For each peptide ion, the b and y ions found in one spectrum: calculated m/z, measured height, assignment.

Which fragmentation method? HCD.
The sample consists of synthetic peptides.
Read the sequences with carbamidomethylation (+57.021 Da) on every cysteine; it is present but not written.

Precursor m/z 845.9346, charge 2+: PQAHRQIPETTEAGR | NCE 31
(175.12,38) y1
(226.12,16) b2
(232.14,10) y2
(297.16,19) b3
(303.18,94) y3
(533.27,10) y5
(590.32,30) b5
(634.32,71) y6
(697.86,15) y12²⁺
(718.37,24) b6
(730.37,17) b13²⁺
(797.41,10) y14²⁺
(831.46,66) b7
(860.41,100) y8
(973.49,30) y9
(1057.55,40) b9
(1101.55,61) y10
(1388.69,61) b12
(1516.75,18) b14

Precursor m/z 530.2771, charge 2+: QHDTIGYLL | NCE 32
(132.10,61) y1
(245.19,50) y2
(266.12,8) b2
(326.66,1) b6²⁺
(381.15,7) b3
(408.19,3) b7²⁺
(465.27,10) y4
(482.20,11) b4
(595.28,12) b5
(652.30,67) b6
(815.37,100) b7
(928.45,13) b8

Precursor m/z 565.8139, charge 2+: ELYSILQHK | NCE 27
(147.11,15) y1
(243.13,88) b2
(284.17,45) y2
(319.70,4) y5²⁺
(363.22,23) y6²⁺
(406.20,9) b3
(412.23,21) y3
(444.75,100) y7²⁺
(493.23,5) b4
(501.29,18) y8²⁺
(525.31,62) y4
(606.31,2) b5
(638.40,25) y5
(719.40,1) b6
(725.43,62) y6
(888.49,61) y7
(984.51,2) b8
(1001.58,1) y8

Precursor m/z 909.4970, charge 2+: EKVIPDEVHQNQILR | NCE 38
(175.12,11) y1
(258.14,29) b2
(357.21,47) b3
(454.76,6) y7²⁺
(470.30,10) b4
(643.39,10) y5
(674.85,16) y11²⁺
(771.45,10) y6
(908.51,18) y7
(1007.57,14) y8
(1136.62,21) y9
(1251.64,7) y10
(1348.70,100) y11
(1461.78,12) y12

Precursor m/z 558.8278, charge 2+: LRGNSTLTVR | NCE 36
(175.12,88) y1
(270.19,21) b2
(274.19,6) y2
(375.24,4) y3
(422.24,4) b8²⁺
(488.32,6) y4
(502.29,4) y9²⁺
(589.37,13) y5
(629.34,13) b6
(676.40,12) y6
(742.42,22) b7
(790.44,5) y7
(843.47,22) b8
(847.46,100) y8
(942.54,20) b9

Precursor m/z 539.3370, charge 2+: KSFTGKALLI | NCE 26
(132.10,22) y1
(216.13,19) b2
(245.19,70) y2
(363.20,12) b3
(417.25,24) b8²⁺
(464.25,19) b4
(473.79,100) b9²⁺
(521.27,23) b5
(557.40,4) y5
(614.42,16) y6
(649.37,18) b6
(715.47,23) y7
(720.40,21) b7
(833.49,73) b8
(862.54,46) y8
(946.57,23) b9
(949.57,96) y9